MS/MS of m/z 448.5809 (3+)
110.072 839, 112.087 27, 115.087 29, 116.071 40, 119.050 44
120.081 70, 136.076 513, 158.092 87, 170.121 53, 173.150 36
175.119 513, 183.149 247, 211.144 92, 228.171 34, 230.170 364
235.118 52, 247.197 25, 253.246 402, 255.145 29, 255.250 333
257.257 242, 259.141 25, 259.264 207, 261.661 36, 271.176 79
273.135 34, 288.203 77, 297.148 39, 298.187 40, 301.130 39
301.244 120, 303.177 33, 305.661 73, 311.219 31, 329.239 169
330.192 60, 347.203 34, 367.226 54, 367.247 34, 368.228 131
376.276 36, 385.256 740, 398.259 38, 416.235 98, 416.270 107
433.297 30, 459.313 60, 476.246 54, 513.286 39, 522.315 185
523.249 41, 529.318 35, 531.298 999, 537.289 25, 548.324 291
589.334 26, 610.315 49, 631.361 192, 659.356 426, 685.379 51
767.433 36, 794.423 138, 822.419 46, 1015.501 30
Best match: (tmt)-VSDQYHPIR (secure)
Calculated monoisotopic mass: 1342.7196 Da | Mass error: +0.9 ppm | Intensity explained: 70% | Bond coverage: 8 of 8 | From protein: E3 ubiquitin-protein ligase tom1 (KIW84_072506, A0A9D4VMD6) | Residues: 281-289 | Neutral mass: 1342.721 Da | Residues whose order the peaks leave open: none
Peak assignments:
b(3)	531.298
Imm-H	110.072
y(3)	385.256
Imm-Y	136.076
y(1)	175.119
b(4)	659.356
cleaved tag	230.170
internal PI-CO	183.149
a(4)	631.361
y(4)	522.315
b(1)	329.239
a(5)	794.423
y(3)-NH3	368.228
a(1)	301.244
b(2)	416.270
internal PI	211.144
y(1)-NH3	158.092
y(2)-NH3	271.176
y(2)	288.203
internal HP	235.118
y(5)	685.379
b(5)	822.419
internal YH	301.130
b(3)-H2O	513.286
b(2)-H2O	398.259
y(4)++	261.661
internal YH-CO	273.135
y(3)-H2O	367.247
y(8)	1015.501
Imm-R-NH3	112.087
Probably co-isolated: (tmt)-HQDFIEATR (3+), giving y(3) 347.203, y(4) 476.246, y(5) 589.334, b(3) 610.315

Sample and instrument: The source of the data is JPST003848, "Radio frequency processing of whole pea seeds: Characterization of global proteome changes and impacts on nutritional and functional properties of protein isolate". Sample from Lathyrus oleraceus subsp. oleraceus. Conditions of this sample: material: seed protein isolate. Cleaved with trypsin. The peptides were measured on Q Exactive.